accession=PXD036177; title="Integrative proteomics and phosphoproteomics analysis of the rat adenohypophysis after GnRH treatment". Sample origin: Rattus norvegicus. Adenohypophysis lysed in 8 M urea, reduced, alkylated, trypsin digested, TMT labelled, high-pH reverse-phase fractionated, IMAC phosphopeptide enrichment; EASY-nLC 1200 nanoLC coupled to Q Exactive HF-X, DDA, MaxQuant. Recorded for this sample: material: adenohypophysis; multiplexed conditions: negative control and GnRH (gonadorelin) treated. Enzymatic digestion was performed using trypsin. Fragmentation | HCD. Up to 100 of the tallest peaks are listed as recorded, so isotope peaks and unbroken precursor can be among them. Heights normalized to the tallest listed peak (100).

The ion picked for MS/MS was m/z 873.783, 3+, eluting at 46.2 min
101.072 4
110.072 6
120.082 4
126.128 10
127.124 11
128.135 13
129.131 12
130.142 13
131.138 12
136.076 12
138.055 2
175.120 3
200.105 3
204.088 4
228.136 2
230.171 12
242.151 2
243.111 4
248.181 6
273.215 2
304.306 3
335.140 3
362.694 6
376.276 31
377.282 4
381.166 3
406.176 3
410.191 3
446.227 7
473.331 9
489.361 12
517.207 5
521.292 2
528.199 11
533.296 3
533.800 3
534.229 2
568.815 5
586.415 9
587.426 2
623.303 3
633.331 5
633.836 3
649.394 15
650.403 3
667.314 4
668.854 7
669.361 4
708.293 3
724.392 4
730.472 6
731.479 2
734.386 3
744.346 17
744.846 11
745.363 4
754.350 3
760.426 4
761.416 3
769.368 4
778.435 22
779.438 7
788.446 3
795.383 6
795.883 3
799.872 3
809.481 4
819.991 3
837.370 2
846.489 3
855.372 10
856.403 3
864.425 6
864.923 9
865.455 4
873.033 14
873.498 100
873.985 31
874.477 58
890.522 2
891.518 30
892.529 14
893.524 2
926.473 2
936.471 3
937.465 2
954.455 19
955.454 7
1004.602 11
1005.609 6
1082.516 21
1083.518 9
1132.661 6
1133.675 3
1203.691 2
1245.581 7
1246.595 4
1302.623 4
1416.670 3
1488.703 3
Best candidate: (+229.16)-NYC(+57.02)STVQYGNAQIIEC(+57.02)LK(+229.16)
Confidence in the match: 0.99
PTMs: a TMT 6/10/11-plex tag on the N-terminus, carbamidomethylation on C3, carbamidomethylation on C16 and a TMT 6/10/11-plex tag on K18
Backbone bonds with an ion: 14 of 17
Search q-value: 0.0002
Protein: Golgi apparatus protein 1 (Glg1, Q62638)
Residues whose order the peaks leave open: N1-C3, T5-V6
Labelled peaks: 101.072 = imm. Q, 126.128 = tag reporter, 127.124 = tag reporter, 128.135 = tag reporter, 129.131 = tag reporter, 130.142 = tag reporter, 131.138 = tag reporter, 136.076 = imm. Y, 200.105 = internal AQ, 228.136 = internal VQ, 230.171 = whole tag, 242.151 = internal QI, 243.111 = internal GNA, 376.276 = y(1), 377.282 = y(1) 13C, 406.176 = internal YGNA, 489.361 = y(2), 649.394 = y(3), 650.403 = y(3) 13C, 667.314 = b(3), 754.350 = b(4), 760.426 = y(4)-H2O, 761.416 = y(4)-NH3, 778.435 = y(4), 779.438 = y(4) 13C, 837.370 = b(5)-H2O, 891.518 = y(5), 892.529 = y(5) 13C, 893.524 = y(5) 13C2, 954.455 = b(6), 955.454 = b(6) 13C, 1004.602 = y(6), 1005.609 = y(6) 13C, 1082.516 = b(7), 1083.518 = b(7) 13C, 1132.661 = y(7), 1203.691 = y(8), 1245.581 = b(8), 1302.623 = b(9), 1416.670 = b(10)